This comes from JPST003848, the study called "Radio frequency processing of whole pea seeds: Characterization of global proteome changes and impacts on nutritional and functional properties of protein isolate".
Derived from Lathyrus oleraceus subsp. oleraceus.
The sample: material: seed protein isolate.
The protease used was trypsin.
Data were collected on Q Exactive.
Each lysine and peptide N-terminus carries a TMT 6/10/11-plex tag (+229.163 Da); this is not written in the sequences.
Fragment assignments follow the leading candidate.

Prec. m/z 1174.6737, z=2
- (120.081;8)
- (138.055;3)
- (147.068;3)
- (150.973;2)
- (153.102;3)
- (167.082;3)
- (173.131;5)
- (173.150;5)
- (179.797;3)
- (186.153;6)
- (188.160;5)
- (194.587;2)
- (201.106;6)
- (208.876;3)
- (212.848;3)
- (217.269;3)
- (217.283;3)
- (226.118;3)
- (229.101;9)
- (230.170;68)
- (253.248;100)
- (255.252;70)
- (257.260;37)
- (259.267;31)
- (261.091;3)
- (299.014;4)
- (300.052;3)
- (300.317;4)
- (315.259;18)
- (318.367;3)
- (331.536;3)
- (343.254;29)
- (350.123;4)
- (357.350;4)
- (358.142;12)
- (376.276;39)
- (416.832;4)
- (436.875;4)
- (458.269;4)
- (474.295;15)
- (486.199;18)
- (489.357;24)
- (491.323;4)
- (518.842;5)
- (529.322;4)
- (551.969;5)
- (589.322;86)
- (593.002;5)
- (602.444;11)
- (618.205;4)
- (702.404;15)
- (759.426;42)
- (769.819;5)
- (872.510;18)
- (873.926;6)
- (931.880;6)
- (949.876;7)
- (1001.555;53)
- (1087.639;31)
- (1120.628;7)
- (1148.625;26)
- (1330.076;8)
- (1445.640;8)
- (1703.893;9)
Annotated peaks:
  589.322 b3
  230.170 whole tag
  1001.555 b7
  759.426 b5
  376.276 y1
  1087.639 y7
  343.254 b1
  1148.625 b8
  489.357 y2
  872.510 b6
  486.199 int(PMEQ)
  315.259 a1
  702.404 b4
  474.295 b2
  358.142 int(PME)
  602.444 y3
  229.101 int(PM)
  120.081 immonium F
  1120.628 a8
  201.106 int(PM-CO)
  261.091 int(ME)
Peptide candidates:
1. LMDLGLEFIPMEQIIK (prob. 0.99)
Mods: only the fixed ones; Formula: C103[13C]8H184N20[15N]2O28S2; Calculated mass: 2347.3301 Da; Precursor mass error: +1.2 ppm; Intensity explained: 57%; Backbone bonds with an ion: 12 of 15